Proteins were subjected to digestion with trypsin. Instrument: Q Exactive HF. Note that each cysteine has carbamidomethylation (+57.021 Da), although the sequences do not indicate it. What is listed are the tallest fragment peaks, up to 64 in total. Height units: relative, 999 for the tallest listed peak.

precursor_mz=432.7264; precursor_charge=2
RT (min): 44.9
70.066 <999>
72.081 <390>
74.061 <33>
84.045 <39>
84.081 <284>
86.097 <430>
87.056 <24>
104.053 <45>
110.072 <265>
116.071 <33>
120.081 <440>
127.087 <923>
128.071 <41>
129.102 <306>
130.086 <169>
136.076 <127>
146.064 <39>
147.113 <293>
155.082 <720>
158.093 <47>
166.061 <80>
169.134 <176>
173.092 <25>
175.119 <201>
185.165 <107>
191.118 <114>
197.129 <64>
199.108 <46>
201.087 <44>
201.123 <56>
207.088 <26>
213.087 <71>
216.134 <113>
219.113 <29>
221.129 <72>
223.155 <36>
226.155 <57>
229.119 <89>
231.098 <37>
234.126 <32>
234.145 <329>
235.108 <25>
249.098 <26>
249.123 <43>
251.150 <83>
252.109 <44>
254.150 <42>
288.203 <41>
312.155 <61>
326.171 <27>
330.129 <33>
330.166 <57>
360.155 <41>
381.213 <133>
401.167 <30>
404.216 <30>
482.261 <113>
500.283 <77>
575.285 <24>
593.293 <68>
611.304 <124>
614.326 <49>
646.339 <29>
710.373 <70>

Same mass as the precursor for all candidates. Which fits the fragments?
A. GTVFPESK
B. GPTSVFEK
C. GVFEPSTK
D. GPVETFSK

It's D: GPVETFSK.

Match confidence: 0.99
Assigned peaks: y1 147.113, y2 234.145, y3 381.213, y4 482.261, y5 611.304, y6 710.373, y7++ 404.216, b2 155.082, b3 254.150, y1-H2O 129.102, y1-NH3 130.086, y2-H2O 216.134, y5-H2O 593.293, a2 127.087, a3 226.155, internal PV-CO 169.134, internal PV 197.129, internal VE-CO 201.123, internal ET-H2O 213.087, internal TF-CO 221.129, internal VE 229.119, internal ET 231.098, internal FS 235.108, internal TF 249.123, internal VET-H2O 312.155, internal PVE 326.171, internal VET 330.166, P immonium 70.066, V immonium 72.081, T immonium 74.061, E-H2O immonium 84.045, K-NH3 immonium 84.081, F immonium 120.081